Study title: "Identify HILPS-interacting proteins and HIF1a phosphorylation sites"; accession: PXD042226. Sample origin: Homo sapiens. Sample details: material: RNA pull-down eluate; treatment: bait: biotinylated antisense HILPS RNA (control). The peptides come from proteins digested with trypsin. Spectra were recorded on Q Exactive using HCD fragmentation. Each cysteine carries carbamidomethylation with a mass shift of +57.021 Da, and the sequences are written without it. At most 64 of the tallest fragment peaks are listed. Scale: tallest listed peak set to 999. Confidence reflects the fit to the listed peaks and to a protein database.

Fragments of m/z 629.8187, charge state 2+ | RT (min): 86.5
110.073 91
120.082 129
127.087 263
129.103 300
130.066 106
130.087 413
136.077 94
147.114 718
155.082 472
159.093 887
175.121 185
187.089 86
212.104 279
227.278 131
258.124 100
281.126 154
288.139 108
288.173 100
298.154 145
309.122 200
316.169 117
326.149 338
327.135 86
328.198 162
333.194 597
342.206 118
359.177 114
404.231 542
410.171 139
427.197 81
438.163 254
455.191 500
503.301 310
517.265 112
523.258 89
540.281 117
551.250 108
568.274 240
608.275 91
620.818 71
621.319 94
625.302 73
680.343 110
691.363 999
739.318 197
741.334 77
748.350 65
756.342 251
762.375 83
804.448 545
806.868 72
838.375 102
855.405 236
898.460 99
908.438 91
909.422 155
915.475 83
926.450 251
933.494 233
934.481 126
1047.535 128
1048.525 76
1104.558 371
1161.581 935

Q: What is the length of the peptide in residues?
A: It has 12 residues.

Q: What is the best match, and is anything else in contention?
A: {"PGGNEIGMVAWK": "99%"}

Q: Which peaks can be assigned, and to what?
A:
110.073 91 ?
120.082 129 ?
127.087 263 a2
129.103 300 y1-H2O
130.066 106 ?
130.087 413 y1-NH3
136.077 94 ?
147.114 718 y1
155.082 472 b2
159.093 887 immonium W
175.121 185 ?
187.089 86 ?
212.104 279 b3
227.278 131 ?
258.124 100 AW internal
281.126 154 ?
288.139 108 GMV internal
288.173 100 ?
298.154 145 a4
309.122 200 b4-NH3
316.169 117 y2-NH3
326.149 338 b4
327.135 86 ?
328.198 162 ?
333.194 597 y2
342.206 118 ?
359.177 114 GMVA internal
404.231 542 y3
410.171 139 ?
427.197 81 a5
438.163 254 b5-NH3
455.191 500 b5
503.301 310 y4
517.265 112 ?
523.258 89 ?
540.281 117 a6
551.250 108 b6-NH3
568.274 240 b6
608.275 91 b7-NH3
620.818 71 parent-H2O^2+
621.319 94 parent-H2O^2+ isotope
625.302 73 b7
680.343 110 ?
691.363 999 y6
739.318 197 b8-NH3
741.334 77 ?
748.350 65 ?
756.342 251 b8
762.375 83 ?
804.448 545 y7
806.868 72 ?
838.375 102 b9-NH3
855.405 236 b9
898.460 99 ?
908.438 91 b10-H2O
909.422 155 b10-NH3
915.475 83 y8-H2O
926.450 251 b10
933.494 233 y8
934.481 126 ?
1047.535 128 y9
1048.525 76 ?
1104.558 371 y10
1161.581 935 y11